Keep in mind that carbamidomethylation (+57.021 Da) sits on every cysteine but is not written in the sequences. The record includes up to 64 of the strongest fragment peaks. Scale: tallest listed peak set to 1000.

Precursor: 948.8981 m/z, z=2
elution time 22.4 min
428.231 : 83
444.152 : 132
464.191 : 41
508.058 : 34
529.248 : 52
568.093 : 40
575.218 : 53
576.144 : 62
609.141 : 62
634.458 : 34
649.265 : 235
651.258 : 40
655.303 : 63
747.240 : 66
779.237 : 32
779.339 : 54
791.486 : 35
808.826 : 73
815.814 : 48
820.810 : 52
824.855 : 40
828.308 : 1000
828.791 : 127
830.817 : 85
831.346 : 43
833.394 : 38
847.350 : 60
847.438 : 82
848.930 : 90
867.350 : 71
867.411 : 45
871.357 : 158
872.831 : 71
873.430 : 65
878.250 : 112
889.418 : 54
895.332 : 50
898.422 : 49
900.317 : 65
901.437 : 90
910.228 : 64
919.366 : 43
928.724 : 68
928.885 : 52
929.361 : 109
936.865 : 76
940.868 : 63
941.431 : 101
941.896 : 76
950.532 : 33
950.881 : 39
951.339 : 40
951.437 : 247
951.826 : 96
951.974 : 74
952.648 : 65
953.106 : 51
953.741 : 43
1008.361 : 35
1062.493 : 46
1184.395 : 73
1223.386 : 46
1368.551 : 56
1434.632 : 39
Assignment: LKPPNYCEMDGQCER [0.75]
Precursor neutral mass: 1895.782 Da
Assigned peaks: y3 464.191; y4-NH3 575.218; y5 649.265; y13(2+) 828.308; b7 873.430; y7 895.332; y9 1184.395

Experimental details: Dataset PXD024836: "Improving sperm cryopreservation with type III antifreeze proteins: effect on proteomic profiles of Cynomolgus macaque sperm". Conditions of this sample: organism: Macaca fascicularis; material: sperm. Protein cleavage by trypsin. Mass spectrometer used: timsTOF Pro.